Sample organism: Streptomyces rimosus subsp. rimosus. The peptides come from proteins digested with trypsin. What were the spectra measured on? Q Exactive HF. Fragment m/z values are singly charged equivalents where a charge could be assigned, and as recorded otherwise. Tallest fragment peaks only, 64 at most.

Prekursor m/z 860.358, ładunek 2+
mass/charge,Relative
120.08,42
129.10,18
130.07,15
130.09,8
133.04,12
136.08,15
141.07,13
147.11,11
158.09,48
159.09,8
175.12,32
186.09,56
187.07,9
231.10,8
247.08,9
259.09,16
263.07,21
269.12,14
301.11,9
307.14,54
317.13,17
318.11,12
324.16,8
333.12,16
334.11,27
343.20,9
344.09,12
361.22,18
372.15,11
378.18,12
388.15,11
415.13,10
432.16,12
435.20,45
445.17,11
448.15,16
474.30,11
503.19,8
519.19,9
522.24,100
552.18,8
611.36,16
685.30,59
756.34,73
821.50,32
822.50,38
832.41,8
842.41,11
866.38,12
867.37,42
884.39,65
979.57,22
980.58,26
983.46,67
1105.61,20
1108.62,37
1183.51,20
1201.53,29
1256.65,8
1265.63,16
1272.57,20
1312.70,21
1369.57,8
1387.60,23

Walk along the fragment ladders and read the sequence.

Precursor record: m/z 860.358 | charge 2+ | neutral mass 1718.701 Da.

y ladder, starting at 19.018 for water plus a proton, read from the C-terminus:
y1 147.11: +128.09 = K
y2 307.14: +160.03 = C(+57.02)
y3 378.18: +71.04 = A
y4 435.20: +57.02 = G
y5 522.24: +87.04 = S
y6 685.30: +163.06 = Y
y7 756.34: +71.04 = A
y8 884.39: +128.05 = Q
y9 983.46: +99.07 = V
y? 1201.53: +218.07 = maybe A + M(+15.99), or M + S; order not shown
y? 1272.57: +71.04 = A
y? 1387.60: +115.03 = D
Taking the last y ion from MH+ leaves 332.11 = a stretch that the mass alone does not identify

b ladder (N-terminus first), start = proton (1.007):
b2 186.09: +185.08 = maybe A + N, or G + Q; order not shown
b3 333.12: +147.03 = M(+15.99)
b4 448.15: +115.03 = D
b5 519.19: +71.04 = A

These singly charged ions give only part of the sequence: <gap 185.08>M[Oxidation]DA<gap 218.07>VQAYSGAC[Carbamidomethyl]K.

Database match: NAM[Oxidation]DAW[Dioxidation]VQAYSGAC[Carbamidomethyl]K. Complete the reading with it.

185.08: NA, 185.080 by calculation
218.07: W[Dioxidation], 218.069 by calculation
Its calculated mass is 1718.703 Da, and the precursor gives 1718.701.

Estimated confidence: 90%
Assigned peaks: 129.10: y1-H2O, 130.09: y1-NH3, 133.04: Imm-C(cam), 136.08: Imm-Y, 147.11: y1, 158.09: a2, 159.09: Imm-W, 186.09: b2, 187.07: internal-DA, 263.07: internal-M[Oxidation]D, 269.12: b3-CH4SO, 307.14: y2, 333.12: b3, 334.11: internal-AM[Oxidation]D, 378.18: y3, 435.20: y4, 448.15: b4, 519.19: b5, 522.24: y5, 552.18: internal-M[Oxidation]DAW[Dioxidation], 685.30: y6, 756.34: y7, 866.38: y8-H2O, 867.37: y8-NH3, 884.39: y8, 983.46: y9, 1183.51: y10-H2O, 1201.53: y10, 1272.57: y11, 1387.60: y12